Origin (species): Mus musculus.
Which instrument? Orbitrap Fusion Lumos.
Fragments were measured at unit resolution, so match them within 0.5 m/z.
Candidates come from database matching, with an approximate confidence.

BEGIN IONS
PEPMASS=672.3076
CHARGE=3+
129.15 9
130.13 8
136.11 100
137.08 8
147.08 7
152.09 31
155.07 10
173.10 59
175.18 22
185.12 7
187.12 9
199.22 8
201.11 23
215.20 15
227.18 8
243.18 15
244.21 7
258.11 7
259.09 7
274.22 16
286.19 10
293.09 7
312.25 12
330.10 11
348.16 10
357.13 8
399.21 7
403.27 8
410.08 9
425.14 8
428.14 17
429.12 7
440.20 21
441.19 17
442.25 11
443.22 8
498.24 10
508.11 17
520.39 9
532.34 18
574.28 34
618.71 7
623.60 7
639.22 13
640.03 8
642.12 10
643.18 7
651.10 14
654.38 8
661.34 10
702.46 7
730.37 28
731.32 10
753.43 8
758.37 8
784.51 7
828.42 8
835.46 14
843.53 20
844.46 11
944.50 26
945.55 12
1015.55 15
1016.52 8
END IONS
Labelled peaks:
a(2)	173.10
y(1)	175.18
b(2)	201.11
y(2)	274.22
a(3)	286.19
y(3)	403.27
b(4)-18	425.14
y(4)	532.34
y(12)-98(2+) or y(11)(2+)	651.10
y(5)	661.34
y(6)-98	730.37
y(6)-98 iso1	731.32
b(8)-18	753.43
y(6)	828.42
y(7)-98	843.53
y(7)-98 iso1	844.46
y(8)-98	944.50
y(8)-98 iso1	945.55
y(9)-98	1015.55
y(9)-98 iso1	1016.52
Peptide call: SILESSPGMATLS(ph)EEEVR
Match confidence: fairly high
Could also be: -
Theoretical neutral mass: 2013.8966 Da | Share of listed intensity explained: 37% | Cleavages seen: 7 of 17 | Observed mass: 2013.901 Da